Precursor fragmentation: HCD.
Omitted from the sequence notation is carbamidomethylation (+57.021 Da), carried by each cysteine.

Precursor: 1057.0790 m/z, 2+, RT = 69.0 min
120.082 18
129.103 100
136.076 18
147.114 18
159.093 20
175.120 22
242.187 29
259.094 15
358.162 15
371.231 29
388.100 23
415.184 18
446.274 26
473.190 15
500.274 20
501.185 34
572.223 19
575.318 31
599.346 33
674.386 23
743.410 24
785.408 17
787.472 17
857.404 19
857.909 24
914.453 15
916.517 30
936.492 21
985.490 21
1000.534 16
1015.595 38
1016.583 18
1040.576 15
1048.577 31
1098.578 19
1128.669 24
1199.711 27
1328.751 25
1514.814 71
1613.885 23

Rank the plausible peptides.
LKEEVGEEAIVELVENGKK, 99%

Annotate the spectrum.
129.10 [y1-H2O] | 147.11 [y1] | 242.19 [b2] | 259.09 [int. EE] | 358.16 [int. EEV] | 371.23 [b3] | 415.18 [int. EEVG] | 446.27 [y4] | 500.27 [b4] | 575.32 [y5] | 599.35 [b5] | 674.39 [y6] | 785.41 [b7] | 787.47 [y7] | 914.45 [b8] | 916.52 [y8] | 936.49 [y17++] | 985.49 [b9] | 1000.53 [y18++] | 1098.58 [b10] | 1128.67 [y10] | 1199.71 [y11] | 1328.75 [y12] | 1514.81 [y14] | 1613.89 [y15]

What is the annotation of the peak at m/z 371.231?
The ion at m/z 371.231 is b3, corresponding to the first 3 residues (LKE), charge 1+.